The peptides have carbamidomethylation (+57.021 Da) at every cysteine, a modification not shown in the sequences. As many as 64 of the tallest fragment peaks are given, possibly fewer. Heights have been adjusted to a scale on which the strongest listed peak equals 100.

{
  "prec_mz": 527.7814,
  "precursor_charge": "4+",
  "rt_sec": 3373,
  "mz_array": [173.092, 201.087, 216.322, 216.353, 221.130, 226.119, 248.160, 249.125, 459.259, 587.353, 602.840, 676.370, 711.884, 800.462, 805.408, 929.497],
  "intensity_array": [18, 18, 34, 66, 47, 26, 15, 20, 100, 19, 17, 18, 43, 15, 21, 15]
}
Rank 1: DKEALEAFFKENVKPNTK 0.90
Modified residues: none
Chemical formula: C95H150N24O30
Calculated mass: 2107.0950 Da
Share of listed intensity explained: 71%
Protein's organism: Streptococcus mutans
Observed mass: 2107.096 Da
Peaks accounted for: y(4) at 459.259, y(4)-H2O²⁺ at 221.130, y(12)²⁺ at 711.884, b(2)-H2O at 226.119, y(5) at 587.353, y(3)-NH3²⁺ at 173.092, y(11)²⁺ at 676.370, internal-EA at 201.087, y(10)²⁺ at 602.840, y(7) at 800.462, y(2) at 248.160, y(8) at 929.497

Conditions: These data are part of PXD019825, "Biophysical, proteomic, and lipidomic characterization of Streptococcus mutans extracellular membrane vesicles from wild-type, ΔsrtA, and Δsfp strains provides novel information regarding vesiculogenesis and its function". The biological source of the sample is Streptococcus mutans serotype C. Conditions of this sample: material: cytoplasmic membrane; medium: Terleckyj defined medium; genotype: sfp deletion. Protease: trypsin. MS/MS acquired on Q Exactive HF.